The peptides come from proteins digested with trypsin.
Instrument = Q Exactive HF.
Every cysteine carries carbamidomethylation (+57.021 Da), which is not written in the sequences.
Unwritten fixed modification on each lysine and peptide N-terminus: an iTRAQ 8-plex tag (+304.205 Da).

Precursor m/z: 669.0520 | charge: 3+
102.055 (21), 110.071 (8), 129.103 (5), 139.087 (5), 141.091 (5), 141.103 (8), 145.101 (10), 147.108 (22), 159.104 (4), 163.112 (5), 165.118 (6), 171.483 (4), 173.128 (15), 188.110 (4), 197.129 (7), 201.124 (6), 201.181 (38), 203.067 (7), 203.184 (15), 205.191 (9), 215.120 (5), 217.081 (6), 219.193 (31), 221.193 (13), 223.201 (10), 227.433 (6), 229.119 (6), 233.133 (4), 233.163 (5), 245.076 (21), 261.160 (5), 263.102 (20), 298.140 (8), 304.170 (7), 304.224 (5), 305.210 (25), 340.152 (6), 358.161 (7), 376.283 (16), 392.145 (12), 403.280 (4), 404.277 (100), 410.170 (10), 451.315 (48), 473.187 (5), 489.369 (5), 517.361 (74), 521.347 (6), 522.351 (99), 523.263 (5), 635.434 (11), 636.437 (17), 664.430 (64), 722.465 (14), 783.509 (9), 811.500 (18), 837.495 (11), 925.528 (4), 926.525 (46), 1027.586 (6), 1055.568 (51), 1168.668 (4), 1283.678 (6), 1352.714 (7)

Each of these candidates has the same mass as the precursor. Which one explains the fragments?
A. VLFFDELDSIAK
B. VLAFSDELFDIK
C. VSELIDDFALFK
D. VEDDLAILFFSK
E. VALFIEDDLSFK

Answer: A

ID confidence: 0.99
Peaks accounted for: 451.315 y1, 522.351 y2, 635.434 y3, 722.465 y4, 837.495 y5, 404.277 b1, 517.361 b2, 664.430 b3, 811.500 b4, 926.525 b5, 1055.568 b6, 1283.678 b8, 1352.714 b9-H2O, 376.283 a1, 489.369 a2, 636.437 a3, 173.128 internal SI-CO, 201.124 internal SI, 203.067 internal DS, 217.081 internal DE-CO, 229.119 internal LD, 233.163 internal LF-CO, 245.076 internal DE, 261.160 internal LF, 263.102 internal FD, 358.161 internal DEL, 392.145 internal FDE, 410.170 internal FFD, 473.187 internal DELD, 102.055 immonium E, 305.210 intact tag